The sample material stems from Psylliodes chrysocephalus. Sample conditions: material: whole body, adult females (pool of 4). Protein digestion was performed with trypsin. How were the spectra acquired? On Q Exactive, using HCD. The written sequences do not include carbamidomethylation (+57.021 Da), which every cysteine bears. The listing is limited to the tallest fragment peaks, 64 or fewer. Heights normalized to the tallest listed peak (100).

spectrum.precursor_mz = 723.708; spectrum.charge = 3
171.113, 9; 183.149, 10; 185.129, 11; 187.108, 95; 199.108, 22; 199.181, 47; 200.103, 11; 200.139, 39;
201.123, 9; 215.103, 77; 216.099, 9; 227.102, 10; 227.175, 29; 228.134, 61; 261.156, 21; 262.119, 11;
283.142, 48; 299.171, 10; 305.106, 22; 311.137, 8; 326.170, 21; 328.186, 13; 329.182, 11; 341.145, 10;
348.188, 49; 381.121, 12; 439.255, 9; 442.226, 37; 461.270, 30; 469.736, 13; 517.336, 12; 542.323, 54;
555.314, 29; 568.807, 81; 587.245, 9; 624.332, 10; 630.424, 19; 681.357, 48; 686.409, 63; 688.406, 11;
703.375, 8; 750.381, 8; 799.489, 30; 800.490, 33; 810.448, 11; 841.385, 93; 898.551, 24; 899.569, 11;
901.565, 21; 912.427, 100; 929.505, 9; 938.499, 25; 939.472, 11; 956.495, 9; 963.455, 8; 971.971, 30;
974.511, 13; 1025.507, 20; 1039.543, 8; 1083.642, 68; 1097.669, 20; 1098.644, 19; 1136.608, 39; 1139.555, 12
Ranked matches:
#1 DVLNIFNLTNLACGYLSNK - very high, 99%
Modified residues: only the fixed ones | Molecular formula: C96H153N25O30S | Calculated mass: 2168.0936 Da | Matched intensity: 39% | Cleavages seen: 14 of 18 | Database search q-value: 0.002 | Source protein: Cytokine-like nuclear factor N-PAC (PSYICH_LOCUS3594, A0A9P0GAM1) | Observed mass: 2168.102 Da | Residues whose order the peaks leave open: D1-V2, F6-L8, N18-K19
Identified fragments: 187.108 a2, 215.103 b2, 261.156 y2, 299.171 internal NLA, 328.186 b3, 329.182 internal NLT, 348.188 y3, 381.121 internal CGY, 442.226 b4, 461.270 y4, 555.314 b5, 624.332 y5, 681.357 y6, 841.385 y7, 912.427 y8, 929.505 b8, 1025.507 y9, 1139.555 y10